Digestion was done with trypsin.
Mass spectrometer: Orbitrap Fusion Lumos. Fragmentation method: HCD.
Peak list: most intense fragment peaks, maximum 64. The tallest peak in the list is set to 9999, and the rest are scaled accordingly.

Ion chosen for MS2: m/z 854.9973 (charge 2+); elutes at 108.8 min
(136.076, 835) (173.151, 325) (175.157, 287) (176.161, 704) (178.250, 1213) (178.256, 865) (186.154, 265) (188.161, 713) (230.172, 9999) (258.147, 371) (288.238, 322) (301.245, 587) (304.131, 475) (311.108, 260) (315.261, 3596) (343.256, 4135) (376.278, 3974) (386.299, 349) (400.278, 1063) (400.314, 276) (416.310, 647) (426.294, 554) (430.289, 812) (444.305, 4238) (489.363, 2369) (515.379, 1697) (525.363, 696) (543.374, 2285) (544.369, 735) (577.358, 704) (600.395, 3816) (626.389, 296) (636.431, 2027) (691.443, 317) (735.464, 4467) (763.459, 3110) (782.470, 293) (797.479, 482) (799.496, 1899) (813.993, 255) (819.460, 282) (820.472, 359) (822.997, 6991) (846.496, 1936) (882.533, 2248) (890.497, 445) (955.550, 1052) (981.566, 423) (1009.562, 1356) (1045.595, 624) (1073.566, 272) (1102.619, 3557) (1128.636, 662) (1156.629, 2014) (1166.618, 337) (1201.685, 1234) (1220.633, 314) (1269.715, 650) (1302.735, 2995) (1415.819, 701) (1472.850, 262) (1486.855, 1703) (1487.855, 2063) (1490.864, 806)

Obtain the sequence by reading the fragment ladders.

A neutral mass of 1707.980 Da follows from the precursor at m/z 854.9973 with charge 2+.

The y series goes from the C-terminus, and its starting value is water plus a proton (19.018):
y1 376.278: +357.260 = K(+229.16)
y2 489.363: +113.085 = L/I
y3 636.431: +147.068 = F
y4 799.496: +163.065 = Y
y ion 1166.618: +367.122 = an unassigned stretch
What remains between the final y ion and the whole peptide (MH+)? 542.37 = an unassigned stretch

The b series is read from the N-terminus and starts from a proton (1.007):
b1 343.256: +342.249 = L/I with the terminal +229.16
b2 444.305: +101.049 = T
b3 543.374: +99.069 = V
b4 600.395: +57.021 = G
b5 763.459: +163.064 = Y
b7 1073.566: +310.107 = a gap that may be M(+15.99) + Y (this step gives no order)
b8 1220.633: +147.067 = F
From the last b ion to the whole peptide (MH+ - H2O): 470.34 = a gap that may be K(+229.16) + L/I (this step gives no order)

Between the cleavages of b 763.459 and y 799.496, by the precursor mass: 147.04 = M(+15.99)

The sequence assigned to this spectrum is (+229.16)-ITVGYM(+15.99)YFLK(+229.16), and its computed mass is 1707.968 Da. The mass differences alone cannot distinguish L from I.

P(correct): 99%
Interpreted peaks: 136.076 = Imm-Y, 230.172 = whole tag, 258.147 = int. TVG, 315.261 = a1, 343.256 = b1, 376.278 = y1, 416.310 = a2, 426.294 = b2-H2O, 444.305 = b2, 489.363 = y2, 515.379 = a3, 525.363 = b3-H2O, 543.374 = b3, 600.395 = b4, 636.431 = y3, 735.464 = a5, 763.459 = b5, 782.470 = y4-NH3, 799.496 = y4, 822.997 = prec-CH4SO^2, 846.496 = b6-CH4SO, 882.533 = y5-CH4SO, 1009.562 = b7-CH4SO, 1045.595 = y6-CH4SO, 1073.566 = b7, 1102.619 = y7-CH4SO, 1156.629 = b8-CH4SO, 1166.618 = y7, 1201.685 = y8-CH4SO, 1220.633 = b8, 1269.715 = b9-CH4SO, 1302.735 = y9-CH4SO